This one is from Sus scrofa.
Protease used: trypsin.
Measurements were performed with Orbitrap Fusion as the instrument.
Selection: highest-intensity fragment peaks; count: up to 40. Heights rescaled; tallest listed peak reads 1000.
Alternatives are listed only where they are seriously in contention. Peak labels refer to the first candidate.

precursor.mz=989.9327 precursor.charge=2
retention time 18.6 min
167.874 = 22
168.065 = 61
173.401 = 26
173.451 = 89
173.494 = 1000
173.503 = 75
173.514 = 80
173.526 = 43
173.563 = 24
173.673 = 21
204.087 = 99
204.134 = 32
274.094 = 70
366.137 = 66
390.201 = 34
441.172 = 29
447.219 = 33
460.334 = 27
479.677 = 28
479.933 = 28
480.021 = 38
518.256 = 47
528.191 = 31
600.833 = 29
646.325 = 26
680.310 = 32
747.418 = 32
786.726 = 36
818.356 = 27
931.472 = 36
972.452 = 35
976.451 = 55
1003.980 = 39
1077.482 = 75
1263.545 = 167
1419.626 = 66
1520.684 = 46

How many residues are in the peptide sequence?
The peptide has 23 residues.

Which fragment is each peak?
204.134 y2 +GK | 390.201 y4 +GE | 447.219 y5 +G | 518.256 y6 +A | 646.325 y7 +Q | 818.356 y9 +GD | 1077.482 y12 +TGT | 1263.545 y14 +GE | 1419.626 y16 +GV | 1520.684 y17 +T | 441.172 b6-H2O

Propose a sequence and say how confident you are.
GGDAGTTGVGETGTGDQAGGEGK
Est. probability: 0.99